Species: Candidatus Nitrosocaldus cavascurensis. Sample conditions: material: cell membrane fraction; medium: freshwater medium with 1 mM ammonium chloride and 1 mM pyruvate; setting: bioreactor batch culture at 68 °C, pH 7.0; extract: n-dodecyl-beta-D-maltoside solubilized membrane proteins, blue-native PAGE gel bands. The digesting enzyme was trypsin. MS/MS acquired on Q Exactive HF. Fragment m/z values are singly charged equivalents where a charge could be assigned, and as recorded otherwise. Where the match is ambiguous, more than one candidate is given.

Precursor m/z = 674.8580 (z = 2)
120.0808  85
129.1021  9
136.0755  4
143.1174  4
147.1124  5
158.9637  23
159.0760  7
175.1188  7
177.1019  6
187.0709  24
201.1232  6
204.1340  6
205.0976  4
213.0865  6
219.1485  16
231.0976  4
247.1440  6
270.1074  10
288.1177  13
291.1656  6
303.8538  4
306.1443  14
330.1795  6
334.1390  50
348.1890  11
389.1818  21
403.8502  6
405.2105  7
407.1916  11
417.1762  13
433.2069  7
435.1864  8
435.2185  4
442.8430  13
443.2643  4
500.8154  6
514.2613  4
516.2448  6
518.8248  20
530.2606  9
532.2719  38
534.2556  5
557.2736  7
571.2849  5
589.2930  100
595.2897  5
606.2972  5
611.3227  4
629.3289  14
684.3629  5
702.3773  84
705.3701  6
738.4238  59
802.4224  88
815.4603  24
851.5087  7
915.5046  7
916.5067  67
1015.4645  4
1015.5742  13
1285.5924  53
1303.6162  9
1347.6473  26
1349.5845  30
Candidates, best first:
- GEFVTIIGPSGSGK, 99%
Elemental formula: C60H97N15O20 | Calculated monoisotopic mass: 1347.7034 Da | Precursor error: -1.5 ppm | Protein match: Uncharacterized ABC transporter ATP-binding protein TM_0352 (NCAV_1627, A0A2K5AT18) | Species: Candidatus Nitrosocaldus | Observed mass: 1347.701 Da | Residues whose order the peaks leave open: G1-E2
Fragment annotation: 120.0808 is imm F | 129.1021 is y1-H2O | 147.1124 is y1 | 159.0760 is a2 | 187.0709 is b2 | 201.1232 is internal VT | 204.1340 is y2 | 219.1485 is internal FV-CO | 247.1440 is internal FV | 291.1656 is y3 | 306.1443 is a3 | 330.1795 is y4-H2O | 334.1390 is b3 | 348.1890 is y4 | 405.2105 is a4 | 433.2069 is b4 | 435.2185 is y5 | 514.2613 is y6-H2O | 516.2448 is b5-H2O | 532.2719 is y6 | 534.2556 is b5 | 571.2849 is y7-H2O | 589.2930 is y7 | 629.3289 is b6-H2O | 684.3629 is y8-H2O | 702.3773 is y8 | 815.4603 is y9 | 916.5067 is y10 | 1015.5742 is y11